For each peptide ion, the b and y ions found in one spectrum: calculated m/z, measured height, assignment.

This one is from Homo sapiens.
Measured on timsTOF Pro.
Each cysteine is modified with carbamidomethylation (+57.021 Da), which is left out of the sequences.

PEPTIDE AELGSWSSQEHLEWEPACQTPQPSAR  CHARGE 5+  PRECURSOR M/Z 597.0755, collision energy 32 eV
655.352 100 [y6] / 458.225 96 [b5] / 756.400 95 [y7] / 430.241 93 [y4] / 885.392 72 [b15++] /
1044.489 59 [y9] / 885.417 54 [y15++] / 731.336 49 [b7]

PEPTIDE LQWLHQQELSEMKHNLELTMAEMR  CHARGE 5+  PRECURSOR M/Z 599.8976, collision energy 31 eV
506.239 100 [y4] / 637.280 92 [y5] / 428.229 84 [b3] / 541.313 84 [b4] / 403.719 64 [b6++] /
806.431 60 [b6] / 306.159 59 [y2] / 547.273 56 [y9++] / 435.202 44 [y3] / 851.411 42 [y7] /
242.150 41 [b2] / 951.968 36 [b15++] / 934.489 34 [b7] / 738.327 23 [y6]

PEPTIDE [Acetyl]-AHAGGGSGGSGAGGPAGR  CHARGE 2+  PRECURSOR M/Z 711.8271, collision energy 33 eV
436.194 100 [b5] / 379.172 82 [b4] / 694.290 70 [b9] / 1101.503 69 [y15] / 493.215 66 [b6] /
642.332 53 [y8] / 1044.482 50 [y14] / 1172.540 46 [y16] / 251.114 45 [b2] / 1023.424 39 [b14] /
729.364 31 [y9] / 930.439 31 [y12] / 322.151 19 [b3] / 843.407 18 [y11] / 987.460 15 [y13]